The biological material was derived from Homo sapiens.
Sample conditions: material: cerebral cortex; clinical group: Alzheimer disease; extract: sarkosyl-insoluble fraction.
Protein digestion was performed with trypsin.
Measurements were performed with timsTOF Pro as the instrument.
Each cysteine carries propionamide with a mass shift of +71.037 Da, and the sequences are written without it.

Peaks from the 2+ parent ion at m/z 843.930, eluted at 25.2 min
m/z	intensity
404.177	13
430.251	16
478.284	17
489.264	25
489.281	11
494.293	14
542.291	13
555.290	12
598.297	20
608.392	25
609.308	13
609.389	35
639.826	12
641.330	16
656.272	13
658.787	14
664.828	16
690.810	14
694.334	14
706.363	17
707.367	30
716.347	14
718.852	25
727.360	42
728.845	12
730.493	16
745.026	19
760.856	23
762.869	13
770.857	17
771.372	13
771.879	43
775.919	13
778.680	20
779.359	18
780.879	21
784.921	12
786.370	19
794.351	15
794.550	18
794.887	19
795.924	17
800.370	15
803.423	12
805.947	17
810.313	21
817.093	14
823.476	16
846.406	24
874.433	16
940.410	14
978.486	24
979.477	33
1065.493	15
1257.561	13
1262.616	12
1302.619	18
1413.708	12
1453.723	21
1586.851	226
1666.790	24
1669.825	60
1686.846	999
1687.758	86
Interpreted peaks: 494.29 is y4; 874.43 is y7 +NHE; 1302.62 is y11; 727.36 is b12^2+; 770.86 is b13^2+ +S; 771.37 is y13-NH3^2+
First choice: KQQGLEENHELFSK
Confidence: 0.90
Lower-ranked matches: nothing close
Molecular formula: C73H115N21O25 | Theoretical neutral mass: 1685.8373 Da | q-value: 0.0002 | Protein match: Isoform 1 of Gamma-adducin (ADD3, Q9UEY8-2) | Residues: 572-585 | Organism: Homo sapiens | Observed mass: 1685.845 Da | Stretches of unproven order: K1-Q3, G4-E7, N8-E10, L11-F12